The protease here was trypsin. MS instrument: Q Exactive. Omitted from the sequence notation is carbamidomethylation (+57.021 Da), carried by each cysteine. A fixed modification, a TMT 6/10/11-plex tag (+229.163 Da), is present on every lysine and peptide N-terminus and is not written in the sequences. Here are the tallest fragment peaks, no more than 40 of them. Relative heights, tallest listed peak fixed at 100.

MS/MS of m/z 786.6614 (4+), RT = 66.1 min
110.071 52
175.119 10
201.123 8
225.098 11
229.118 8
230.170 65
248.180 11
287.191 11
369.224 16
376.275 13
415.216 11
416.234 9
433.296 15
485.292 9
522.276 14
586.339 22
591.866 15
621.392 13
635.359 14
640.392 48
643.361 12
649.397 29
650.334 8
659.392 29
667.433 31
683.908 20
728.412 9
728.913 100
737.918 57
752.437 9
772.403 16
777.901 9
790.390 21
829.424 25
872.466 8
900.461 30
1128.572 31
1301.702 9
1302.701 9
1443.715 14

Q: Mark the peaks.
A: 376.28 [y1 +K], 433.30 [y2 +G], 659.39 [y4 +PE], 287.19 [b1 +G], 485.29 [b3 +PT], 586.34 [b4 +T], 643.36 [b5 +G], 772.40 [b6 +E], 829.42 [b7 +G], 900.46 [b8 +A], 1128.57 [b10 +LD], 1443.72 [b13 +LSD], 728.41 [y5-H3PO4], 591.87 [y7-H3PO4^2], 640.39 [y8-H3PO4^2], 683.91 [y9-H3PO4^2], 752.44 [y10-H3PO4^2], 872.47 [a8], 201.12 [internal LS], 225.10 [internal HS], 229.12 [internal LD], 415.22 [internal LSDV], 110.07 [H immonium], 230.17 [whole tag]

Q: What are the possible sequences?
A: GPTTGEGALDLSDVHSPPKS(ph)PEGK, probability 98%

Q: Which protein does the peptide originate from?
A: Centrosomal protein 43 (CEP43, O95684), residues 141 to 164.

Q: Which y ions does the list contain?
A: y1, y2 and y4.

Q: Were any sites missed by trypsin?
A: The missed-cleavage count is 1, with no cut after K19.

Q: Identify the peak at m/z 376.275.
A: The annotation at m/z 376.275 is y1, which stands for the last residue (K), charge 1+.